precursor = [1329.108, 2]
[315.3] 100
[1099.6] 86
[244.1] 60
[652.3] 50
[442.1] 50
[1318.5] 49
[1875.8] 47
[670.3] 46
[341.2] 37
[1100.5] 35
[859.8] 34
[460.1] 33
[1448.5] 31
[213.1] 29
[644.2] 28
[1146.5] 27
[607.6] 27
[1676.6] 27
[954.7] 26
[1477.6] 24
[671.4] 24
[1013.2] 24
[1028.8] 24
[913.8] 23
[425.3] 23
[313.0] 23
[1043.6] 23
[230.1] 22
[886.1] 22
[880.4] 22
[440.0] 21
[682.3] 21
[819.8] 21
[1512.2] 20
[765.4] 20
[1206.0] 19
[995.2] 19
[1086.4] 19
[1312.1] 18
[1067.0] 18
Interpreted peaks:
244.1	y2
315.3	y3
644.2	y6
1146.5	y10
1318.5	y12
1099.6	y20^2+
460.1	b4
670.3	b6
213.1	b2-H2O
341.2	b3-H2O
442.1	b4-H2O
652.3	b6-H2O
765.4	b7-H2O
671.4	b6 13C
Best hit: ETQTPILAQNNEGDEDEEETVAPK
Confidence: 90%
PTMs: none
Formula: C109H173N29O48
Monoisotopic mass: 2656.1988 Da
Share of listed intensity explained: 50%
Cleavages seen: 7 of 23
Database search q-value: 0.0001
Order taken from the database: E1-T4, P5-I6, L7-E12, G13-D14, E15-E18, E19-V21, P23-K24

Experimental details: Biological source: Xenopus laevis. The sample: material: egg extract; extract: biotinylated H3.3 N-terminal tail peptide pull-down, streptavidin beads. Proteins were subjected to digestion with trypsin. Peptides were fragmented with HCD and the spectra were recorded on Orbitrap Fusion. MS2 resolution: low (0.5 m/z tolerance).